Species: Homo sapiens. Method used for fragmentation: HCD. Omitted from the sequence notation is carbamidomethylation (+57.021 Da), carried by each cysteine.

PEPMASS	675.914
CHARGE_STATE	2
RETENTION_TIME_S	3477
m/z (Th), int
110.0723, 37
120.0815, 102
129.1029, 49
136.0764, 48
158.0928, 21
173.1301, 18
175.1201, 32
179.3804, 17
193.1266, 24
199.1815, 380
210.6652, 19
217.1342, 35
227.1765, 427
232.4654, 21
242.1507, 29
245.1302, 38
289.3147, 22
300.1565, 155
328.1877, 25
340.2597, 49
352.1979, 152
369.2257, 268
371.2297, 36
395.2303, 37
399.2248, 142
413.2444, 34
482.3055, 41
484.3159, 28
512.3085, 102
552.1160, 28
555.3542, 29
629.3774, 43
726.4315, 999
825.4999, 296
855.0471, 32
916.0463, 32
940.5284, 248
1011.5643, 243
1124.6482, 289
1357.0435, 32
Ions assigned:
120.08 imm. F
158.09 y1-NH3
175.12 y1
199.18 a2
217.13 internal-PF-CO
227.18 b2
245.13 internal-PF
300.16 internal-LAD
340.26 b3
352.20 y3-NH3
369.23 y3
399.22 internal-LADV
482.31 y4
629.38 y5
726.43 y6
825.50 y7
940.53 y8
1011.56 y9
1124.65 y10
First choice: LLLADVPFLPPR
Conf.: secure
Formula: C66H107N15O15; Cleavages seen: 9 of 11; Organism: Homo sapiens; Precursor neutral mass: 1349.813 Da; Stretches of unproven order: none